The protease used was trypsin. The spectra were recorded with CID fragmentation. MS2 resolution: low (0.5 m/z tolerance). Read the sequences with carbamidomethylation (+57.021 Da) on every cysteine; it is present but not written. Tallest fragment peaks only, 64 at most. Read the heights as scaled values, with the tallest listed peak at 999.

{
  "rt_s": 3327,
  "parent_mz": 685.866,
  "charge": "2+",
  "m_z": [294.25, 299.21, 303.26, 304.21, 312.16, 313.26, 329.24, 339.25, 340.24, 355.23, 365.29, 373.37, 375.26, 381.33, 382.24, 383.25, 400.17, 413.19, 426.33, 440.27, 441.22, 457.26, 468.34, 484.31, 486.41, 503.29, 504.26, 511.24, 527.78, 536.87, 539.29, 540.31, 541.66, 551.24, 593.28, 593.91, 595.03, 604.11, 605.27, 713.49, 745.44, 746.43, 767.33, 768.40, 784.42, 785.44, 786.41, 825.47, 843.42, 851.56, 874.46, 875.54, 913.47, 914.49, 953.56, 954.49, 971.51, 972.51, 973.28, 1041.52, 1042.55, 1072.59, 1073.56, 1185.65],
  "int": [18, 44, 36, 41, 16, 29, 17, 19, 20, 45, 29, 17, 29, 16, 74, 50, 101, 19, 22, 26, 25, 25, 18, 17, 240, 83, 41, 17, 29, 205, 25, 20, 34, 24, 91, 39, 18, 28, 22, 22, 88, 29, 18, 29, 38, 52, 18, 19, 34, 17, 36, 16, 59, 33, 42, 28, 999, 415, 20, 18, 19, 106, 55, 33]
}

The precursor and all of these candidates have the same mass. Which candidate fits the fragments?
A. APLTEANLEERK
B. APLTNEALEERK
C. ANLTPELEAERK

Option: C; peptide: ANLTPELEAERK. Matched b and y fragment ions: 2 for A, 5 for B and 13 for C.

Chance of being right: 0.99
Matched peaks: 299.21 (b3) | 303.26 (y2) | 382.24 (b4-H2O) | 400.17 (b4) | 486.41 (y8++) | 503.29 (y4) | 536.87 (y9++) | 593.28 (y10++) | 745.44 (y6) | 746.43 (y6 isotope) | 874.46 (y7) | 875.54 (y7 isotope) | 953.56 (y8-H2O) | 971.51 (y8) | 972.51 (y8 isotope) | 1072.59 (y9) | 1073.56 (y9 isotope) | 1185.65 (y10)